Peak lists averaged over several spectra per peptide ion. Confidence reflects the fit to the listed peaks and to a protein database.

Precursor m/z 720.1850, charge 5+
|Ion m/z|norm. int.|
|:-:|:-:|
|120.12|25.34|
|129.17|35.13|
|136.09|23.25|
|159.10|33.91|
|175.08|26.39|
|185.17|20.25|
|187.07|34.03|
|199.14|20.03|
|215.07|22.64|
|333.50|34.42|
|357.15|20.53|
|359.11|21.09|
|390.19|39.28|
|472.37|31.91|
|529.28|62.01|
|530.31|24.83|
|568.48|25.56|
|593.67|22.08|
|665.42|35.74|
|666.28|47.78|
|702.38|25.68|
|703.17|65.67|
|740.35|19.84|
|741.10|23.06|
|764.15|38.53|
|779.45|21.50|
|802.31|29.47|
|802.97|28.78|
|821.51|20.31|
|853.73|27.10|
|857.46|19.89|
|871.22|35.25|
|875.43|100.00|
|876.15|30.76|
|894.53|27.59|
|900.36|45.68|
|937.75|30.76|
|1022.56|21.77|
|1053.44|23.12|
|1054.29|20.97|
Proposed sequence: VSEDDKLIEYDALLVDRFLNILQDLHGPSLR (99%)
PTMs: none | Molecular formula: C161H258N42O51 | Bond coverage: 15 of 30 | Protein: Phosphoenolpyruvate carboxylase 1 (PEP1, P04711) | Position in protein: 28-58 | Taxon: Zea mays
Peaks accounted for: 120.12 (imm(F)), 136.09 (imm(Y)), 159.10 (a2), 175.08 (y1), 187.07 (b2), 357.15 (y3-H2O), 390.19 (y7++), 472.37 (y4), 529.28 (y5), 530.31 (y5 iso1), 568.48 (y10++), 593.67 (y15+++), 665.42 (y17+++), 666.28 (y6), 764.15 (y20+++), 779.45 (y7), 821.51 (b21+++), 894.53 (y8), 900.36 (b8), 937.75 (y24+++), 1022.56 (y9), 1053.44 (y18++)

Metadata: The biological material was derived from Zea mays. Fragmentation technique: HCD. Low-resolution MS/MS; allow 0.5 m/z on fragment masses.